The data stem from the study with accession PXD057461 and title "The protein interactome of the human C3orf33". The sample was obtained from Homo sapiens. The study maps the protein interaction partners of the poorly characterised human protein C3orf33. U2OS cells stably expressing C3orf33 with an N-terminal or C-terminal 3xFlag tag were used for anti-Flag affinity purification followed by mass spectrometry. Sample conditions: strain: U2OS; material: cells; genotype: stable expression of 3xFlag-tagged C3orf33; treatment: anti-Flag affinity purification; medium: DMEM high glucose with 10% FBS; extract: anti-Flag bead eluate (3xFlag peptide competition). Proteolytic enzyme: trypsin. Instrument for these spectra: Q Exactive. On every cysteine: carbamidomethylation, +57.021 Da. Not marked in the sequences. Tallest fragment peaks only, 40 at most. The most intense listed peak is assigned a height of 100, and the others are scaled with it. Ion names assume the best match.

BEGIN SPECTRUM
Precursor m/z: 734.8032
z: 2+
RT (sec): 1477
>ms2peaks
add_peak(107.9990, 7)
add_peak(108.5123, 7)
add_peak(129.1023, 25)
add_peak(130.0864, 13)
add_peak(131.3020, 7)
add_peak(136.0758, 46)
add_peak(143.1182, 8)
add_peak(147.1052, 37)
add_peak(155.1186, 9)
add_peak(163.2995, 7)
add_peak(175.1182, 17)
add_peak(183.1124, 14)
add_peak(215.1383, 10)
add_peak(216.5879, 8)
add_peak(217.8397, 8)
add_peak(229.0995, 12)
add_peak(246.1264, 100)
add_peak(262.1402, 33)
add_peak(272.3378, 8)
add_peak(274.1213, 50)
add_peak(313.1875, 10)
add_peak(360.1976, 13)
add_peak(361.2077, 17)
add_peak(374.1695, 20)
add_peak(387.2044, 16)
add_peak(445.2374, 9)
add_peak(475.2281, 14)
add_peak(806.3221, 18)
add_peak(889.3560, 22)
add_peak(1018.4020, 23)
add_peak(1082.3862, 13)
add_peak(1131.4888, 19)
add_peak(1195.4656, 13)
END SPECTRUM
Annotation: 175.1182 [y1 +R] | 360.1976 [y3 +AN] | 475.2281 [y4 +D] | 806.3221 [y7 +TDD] | 274.1213 [b2 +CL] | 387.2044 [b3 +L] | 889.3560 [y8-CH4SO] | 1018.4020 [y9-CH4SO] | 1131.4888 [y10-CH4SO] | 246.1264 [a2]
Match: CLLEM[Oxidation]TDDDANR - very strong, 99%
Monoisotopic mass: 1467.5970 Da
Share of listed intensity explained: 46%
Bond coverage: 6 of 11
Protein match: Focadhesin (FOCAD, Q5VW36)
Position in protein: 1559-1570